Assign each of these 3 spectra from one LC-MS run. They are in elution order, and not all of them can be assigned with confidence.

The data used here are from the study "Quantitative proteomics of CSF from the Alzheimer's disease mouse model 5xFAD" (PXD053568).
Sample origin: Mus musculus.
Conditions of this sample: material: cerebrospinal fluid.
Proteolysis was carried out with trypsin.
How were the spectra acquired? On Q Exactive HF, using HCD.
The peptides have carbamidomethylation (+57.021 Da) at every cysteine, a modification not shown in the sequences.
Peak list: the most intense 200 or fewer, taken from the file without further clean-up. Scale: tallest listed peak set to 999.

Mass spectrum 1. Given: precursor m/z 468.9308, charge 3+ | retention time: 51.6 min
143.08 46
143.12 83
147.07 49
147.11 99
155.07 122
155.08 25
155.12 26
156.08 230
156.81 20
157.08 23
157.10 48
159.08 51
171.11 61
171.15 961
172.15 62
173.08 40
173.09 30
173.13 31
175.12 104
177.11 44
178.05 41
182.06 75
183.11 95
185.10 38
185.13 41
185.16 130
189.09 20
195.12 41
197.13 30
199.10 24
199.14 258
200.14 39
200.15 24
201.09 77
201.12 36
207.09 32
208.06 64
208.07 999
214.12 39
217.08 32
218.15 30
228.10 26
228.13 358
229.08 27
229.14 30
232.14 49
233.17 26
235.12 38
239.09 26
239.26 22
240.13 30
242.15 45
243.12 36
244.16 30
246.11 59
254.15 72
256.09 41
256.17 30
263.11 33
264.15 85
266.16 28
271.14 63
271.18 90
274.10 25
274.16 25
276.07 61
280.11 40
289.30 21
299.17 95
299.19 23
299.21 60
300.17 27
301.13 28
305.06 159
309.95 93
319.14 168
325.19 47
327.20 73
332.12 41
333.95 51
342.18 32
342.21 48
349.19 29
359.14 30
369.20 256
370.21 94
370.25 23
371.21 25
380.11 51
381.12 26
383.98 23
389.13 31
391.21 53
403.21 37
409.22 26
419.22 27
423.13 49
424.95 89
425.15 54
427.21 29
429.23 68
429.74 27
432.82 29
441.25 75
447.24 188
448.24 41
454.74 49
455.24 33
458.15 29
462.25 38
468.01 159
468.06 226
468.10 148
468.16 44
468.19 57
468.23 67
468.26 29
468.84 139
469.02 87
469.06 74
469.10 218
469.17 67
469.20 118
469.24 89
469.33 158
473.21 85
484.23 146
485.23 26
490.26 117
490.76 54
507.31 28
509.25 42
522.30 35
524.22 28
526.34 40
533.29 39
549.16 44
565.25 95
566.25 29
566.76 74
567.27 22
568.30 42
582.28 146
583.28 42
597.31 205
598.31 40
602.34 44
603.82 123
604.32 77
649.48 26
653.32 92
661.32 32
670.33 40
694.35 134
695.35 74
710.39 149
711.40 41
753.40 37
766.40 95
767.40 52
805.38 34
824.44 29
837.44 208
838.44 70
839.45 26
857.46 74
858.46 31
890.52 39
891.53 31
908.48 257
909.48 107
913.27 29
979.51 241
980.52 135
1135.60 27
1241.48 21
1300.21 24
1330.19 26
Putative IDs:
* VVAGVAT[Dehydrated]ALGHKYH: 80%
Ions assigned: 156.08 is y1, 157.08 is y1 isotope, 171.15 is a2, 172.15 is a2 isotope, 199.14 is b2, 200.15 is b2 isotope, 228.13 is internal VAG, 229.14 is internal VAG isotope, 242.15 is internal ALG, 254.15 is internal VAT[Dehydrated], 299.17 is internal AGVA, 299.21 is a4, 300.17 is internal AGVA isotope, 301.13 is y2-H2O, 319.14 is y2, 325.19 is internal VAT[Dehydrated]A, 327.20 is b4, 447.24 is y3, 448.24 is y3 isotope, 454.74 is y8^2, 455.24 is y8^2 isotope, 490.26 is y9^2, 490.76 is y9^2 isotope, 568.30 is y11^2, 603.82 is y12^2, 604.32 is y12^2 isotope, 908.48 is y8, 909.48 is y8 isotope, 979.51 is y9, 1135.60 is y11

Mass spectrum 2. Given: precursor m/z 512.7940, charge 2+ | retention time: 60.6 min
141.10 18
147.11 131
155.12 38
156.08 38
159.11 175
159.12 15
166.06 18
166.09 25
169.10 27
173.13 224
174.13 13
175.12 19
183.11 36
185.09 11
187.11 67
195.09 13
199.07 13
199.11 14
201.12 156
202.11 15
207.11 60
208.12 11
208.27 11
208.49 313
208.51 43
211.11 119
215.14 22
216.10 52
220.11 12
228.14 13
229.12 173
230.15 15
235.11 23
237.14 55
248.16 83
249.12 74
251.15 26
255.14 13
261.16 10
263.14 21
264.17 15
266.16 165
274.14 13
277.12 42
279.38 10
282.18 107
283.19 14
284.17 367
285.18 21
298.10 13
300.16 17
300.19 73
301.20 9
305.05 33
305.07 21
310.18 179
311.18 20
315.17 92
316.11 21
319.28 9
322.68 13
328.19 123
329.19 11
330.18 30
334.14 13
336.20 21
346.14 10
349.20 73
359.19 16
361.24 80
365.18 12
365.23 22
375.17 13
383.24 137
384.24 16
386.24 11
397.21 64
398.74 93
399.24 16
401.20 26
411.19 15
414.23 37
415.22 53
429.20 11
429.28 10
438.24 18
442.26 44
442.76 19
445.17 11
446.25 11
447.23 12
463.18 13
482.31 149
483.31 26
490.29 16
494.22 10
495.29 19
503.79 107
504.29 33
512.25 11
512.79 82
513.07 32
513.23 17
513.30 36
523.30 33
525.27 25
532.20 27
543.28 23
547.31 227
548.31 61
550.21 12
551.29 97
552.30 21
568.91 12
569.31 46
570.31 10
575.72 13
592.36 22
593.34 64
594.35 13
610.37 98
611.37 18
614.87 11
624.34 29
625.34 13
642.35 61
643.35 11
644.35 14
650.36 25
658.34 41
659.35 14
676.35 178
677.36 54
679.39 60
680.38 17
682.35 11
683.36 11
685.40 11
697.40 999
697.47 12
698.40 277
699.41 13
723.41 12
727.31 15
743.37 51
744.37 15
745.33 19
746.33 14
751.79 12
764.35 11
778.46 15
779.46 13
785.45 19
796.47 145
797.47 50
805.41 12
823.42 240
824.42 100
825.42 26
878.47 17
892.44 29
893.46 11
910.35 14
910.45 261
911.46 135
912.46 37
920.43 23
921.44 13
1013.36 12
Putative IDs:
* [Formyl]-LSVSQVVHK: 90%
Error: +2.1 ppm
Ions assigned: 147.11 is y1, 159.11 is internal SV-CO, 169.10 is internal SV-H2O, 187.11 is internal SV, 201.12 is a2, 211.11 is b2-H2O, 216.10 is internal SQ, 228.14 is internal QV, 229.12 is b2, 237.14 is internal VH, 266.16 is y2-H2O, 274.14 is internal SVS, 284.17 is y2, 285.18 is y2 isotope, 300.19 is a3, 301.20 is a3 isotope, 310.18 is b3-H2O, 311.18 is b3-H2O isotope, 315.17 is internal VSQ, 328.19 is b3, 329.19 is b3 isotope, 336.20 is internal VVH, 349.20 is y6^2, 365.23 is y3-H2O, 383.24 is y3, 384.24 is y3 isotope, 397.21 is b4-H2O, 398.74 is y7^2, 399.24 is y7^2 isotope, 414.23 is internal VSQV, 415.22 is b4, 442.26 is y8^2, 442.76 is y8^2 isotope, 482.31 is y4, 483.31 is y4 isotope, 503.79 is precursor-H2O^2, 504.29 is precursor-H2O^2 isotope, 512.79 is precursor^2, 513.30 is precursor^2 isotope, 525.27 is b5-H2O, 543.28 is b5, 593.34 is y5-NH3, 594.35 is y5-NH3 isotope, 610.37 is y5, 611.37 is y5 isotope, 624.34 is b6-H2O, 625.34 is b6-H2O isotope, 642.35 is b6, 643.35 is b6 isotope, 679.39 is y6-H2O, 697.40 is y6, 698.40 is y6 isotope, 699.41 is y6 2nd isotope, 723.41 is b7-H2O, 778.46 is y7-H2O, 779.46 is y7-H2O isotope, 796.47 is y7, 797.47 is y7 isotope, 878.47 is b8

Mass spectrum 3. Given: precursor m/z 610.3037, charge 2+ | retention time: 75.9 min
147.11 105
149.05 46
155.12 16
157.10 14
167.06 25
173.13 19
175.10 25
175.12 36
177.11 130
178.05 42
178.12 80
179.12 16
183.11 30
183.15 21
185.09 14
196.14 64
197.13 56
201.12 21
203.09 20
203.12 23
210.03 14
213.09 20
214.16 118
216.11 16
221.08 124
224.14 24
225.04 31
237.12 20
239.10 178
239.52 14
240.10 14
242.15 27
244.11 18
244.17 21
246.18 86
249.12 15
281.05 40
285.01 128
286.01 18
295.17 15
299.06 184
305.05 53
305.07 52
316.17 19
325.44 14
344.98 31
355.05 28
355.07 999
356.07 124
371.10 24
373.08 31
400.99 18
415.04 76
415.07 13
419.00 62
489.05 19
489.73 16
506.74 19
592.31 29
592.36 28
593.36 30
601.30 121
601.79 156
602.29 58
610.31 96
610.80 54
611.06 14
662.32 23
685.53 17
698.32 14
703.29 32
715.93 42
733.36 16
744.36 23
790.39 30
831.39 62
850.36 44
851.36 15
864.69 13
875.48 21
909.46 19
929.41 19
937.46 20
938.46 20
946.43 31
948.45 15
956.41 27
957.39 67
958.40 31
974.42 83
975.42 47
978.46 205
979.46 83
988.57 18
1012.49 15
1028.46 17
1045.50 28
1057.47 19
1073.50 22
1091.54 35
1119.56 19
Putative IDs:
* QIFSAEFEVK + a sodium ion in place of a proton (+21.982 Da) (site open): 90%
Protein: Complement C3 (C3, P01027) | Protein positions: 217-226 | Taxon: Mus musculus
Ions assigned: 147.11 is y1, 214.16 is a2, 224.14 is b2-H2O, 242.15 is b2, 246.18 is y2, 489.73 is y8^2, 601.30 is precursor-H2O^2, 601.79 is precursor-NH3^2, 602.29 is precursor-NH3^2 isotope, 698.32 is b6, 744.36 is y6, 831.39 is y7, 946.43 is a8, 956.41 is b8-H2O, 957.39 is b8-NH3, 958.40 is b8-NH3 isotope, 974.42 is b8, 975.42 is b8 isotope, 978.46 is y8, 979.46 is y8 isotope, 1045.50 is a9, 1073.50 is b9, 1091.54 is y9